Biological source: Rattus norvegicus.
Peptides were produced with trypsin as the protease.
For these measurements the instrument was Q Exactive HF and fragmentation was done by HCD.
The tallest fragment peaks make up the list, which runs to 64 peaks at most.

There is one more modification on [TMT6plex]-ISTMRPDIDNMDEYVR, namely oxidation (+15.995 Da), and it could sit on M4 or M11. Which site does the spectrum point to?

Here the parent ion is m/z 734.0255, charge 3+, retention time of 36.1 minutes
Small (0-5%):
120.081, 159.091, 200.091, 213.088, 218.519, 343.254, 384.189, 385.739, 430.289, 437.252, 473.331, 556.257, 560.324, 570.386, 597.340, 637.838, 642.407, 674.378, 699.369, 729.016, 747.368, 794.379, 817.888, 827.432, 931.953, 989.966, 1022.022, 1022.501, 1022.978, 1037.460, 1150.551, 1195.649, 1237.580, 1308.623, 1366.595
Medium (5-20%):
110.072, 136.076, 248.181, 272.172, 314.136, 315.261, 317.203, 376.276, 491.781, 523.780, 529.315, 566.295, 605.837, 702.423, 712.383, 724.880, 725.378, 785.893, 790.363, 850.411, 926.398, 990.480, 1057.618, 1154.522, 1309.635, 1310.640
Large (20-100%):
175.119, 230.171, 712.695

The modification is assigned to M4: [TMT6plex]-ISTM[Oxidation]RPDIDNMDEYVR. The fragment evidence, b7++ at 523.780, y7 at 926.398 and y9 at 1154.522, agrees with M4 but not with M11.

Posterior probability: 98%
Interpreted peaks:
136.076 imm(Y)
175.119 y1
230.171 intact tag
315.261 a1
343.254 b1
430.289 b2
437.252 y3
523.780 b7++
566.295 y4
637.838 b9++
712.695 precursor-CH4SO+++
817.888 b12++
926.398 y7
1154.522 y9
1366.595 y11